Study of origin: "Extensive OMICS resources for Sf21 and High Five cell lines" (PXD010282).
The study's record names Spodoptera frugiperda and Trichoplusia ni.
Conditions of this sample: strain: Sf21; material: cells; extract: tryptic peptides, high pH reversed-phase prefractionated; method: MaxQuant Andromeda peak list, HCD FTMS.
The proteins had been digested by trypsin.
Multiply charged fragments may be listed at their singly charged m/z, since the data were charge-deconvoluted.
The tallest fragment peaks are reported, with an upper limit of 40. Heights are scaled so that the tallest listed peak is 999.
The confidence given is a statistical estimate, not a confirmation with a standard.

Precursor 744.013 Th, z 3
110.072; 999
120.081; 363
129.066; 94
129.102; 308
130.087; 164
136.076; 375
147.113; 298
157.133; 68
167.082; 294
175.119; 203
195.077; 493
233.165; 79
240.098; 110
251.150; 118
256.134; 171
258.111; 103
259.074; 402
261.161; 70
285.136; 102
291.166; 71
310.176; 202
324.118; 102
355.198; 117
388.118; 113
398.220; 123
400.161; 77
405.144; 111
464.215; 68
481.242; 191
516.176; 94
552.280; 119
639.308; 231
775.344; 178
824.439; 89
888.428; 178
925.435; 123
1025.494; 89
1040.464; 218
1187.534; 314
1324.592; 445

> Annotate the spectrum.
147.113: y1; 310.176: y2; 481.242: y4; 552.280: y5; 639.308: y6; 925.435: y9; 1040.464: y10; 1187.534: y11; 1324.592: y12; 405.144: b3; 129.102: y1-H2O; 130.087: y1-NH3; 464.215: y4-NH3; 259.074: b2-NH3; 388.118: b3-NH3; 516.176: b4-NH3; 775.344: b6-H2O; 888.428: b7-H2O; 1025.494: b8-H2O; 129.066: internal-AG; 233.165: internal-LF-CO; 240.098: internal-EQ-H2O; 251.150: internal-IH; 258.111: internal-EQ; 261.161: internal-LF; 285.136: internal-HF; 398.220: internal-FIH; 400.161: internal-HFD; 110.072: H immonium; 120.081: F immonium; 136.076: Y immonium

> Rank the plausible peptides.
QM[Oxidation]EQLFIHFDSAQSAGNYK - 99%

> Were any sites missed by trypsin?
None present.